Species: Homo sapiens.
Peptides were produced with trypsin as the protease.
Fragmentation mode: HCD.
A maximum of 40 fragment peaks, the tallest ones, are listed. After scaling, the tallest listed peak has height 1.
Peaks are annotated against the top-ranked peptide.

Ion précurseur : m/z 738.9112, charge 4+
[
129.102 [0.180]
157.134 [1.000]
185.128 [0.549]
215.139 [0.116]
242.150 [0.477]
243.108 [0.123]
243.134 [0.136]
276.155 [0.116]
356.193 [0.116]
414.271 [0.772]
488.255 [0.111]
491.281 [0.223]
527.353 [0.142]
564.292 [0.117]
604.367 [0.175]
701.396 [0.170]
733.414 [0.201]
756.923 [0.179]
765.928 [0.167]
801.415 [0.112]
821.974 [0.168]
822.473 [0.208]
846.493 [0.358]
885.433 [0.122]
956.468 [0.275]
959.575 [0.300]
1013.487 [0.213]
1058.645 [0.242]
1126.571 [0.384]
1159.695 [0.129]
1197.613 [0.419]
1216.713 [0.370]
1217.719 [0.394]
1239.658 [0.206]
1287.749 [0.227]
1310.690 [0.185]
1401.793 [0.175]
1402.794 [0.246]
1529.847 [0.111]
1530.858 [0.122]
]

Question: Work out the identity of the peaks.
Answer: 129.102 y1-H2O, 157.134 a2, 185.128 b2, 215.139 int. LE-CO, 242.150 int. LQ, 243.108 int. QN, 243.134 int. LE, 276.155 y2, 356.193 int. LQN, 491.281 y4, 604.367 y5, 701.396 y13²⁺, 733.414 y6, 756.923 y14-NH3²⁺, 821.974 y15²⁺, 822.473 y15²⁺ isotope, 846.493 y7, 956.468 b8, 959.575 y8, 1058.645 y9, 1126.571 b10, 1159.695 y10, 1197.613 b11, 1216.713 y11, 1217.719 y11 isotope, 1287.749 y12, 1310.690 b12, 1401.793 y13, 1402.794 y13 isotope, 1529.847 y14, 1530.858 y14 isotope

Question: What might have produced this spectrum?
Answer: ALEDIEREIGAILQNAGTVILELSKEK
Certainty: very high, 99%
Lower-ranked matches: nothing close

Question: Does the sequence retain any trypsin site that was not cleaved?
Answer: Missed sites: 2, after R7 and K25.

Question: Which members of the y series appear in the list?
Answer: y2, y4, y5, y6, y7, y8, y9, y10, y11, y12, y13, y14 and y15.

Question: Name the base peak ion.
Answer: m/z 157.134: a2, the first 2 residues (AL), charge 1+, minus CO.

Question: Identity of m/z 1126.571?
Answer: For m/z 1126.571, the assignment is b10: the first 10 residues (ALEDIEREIG), charge 1+.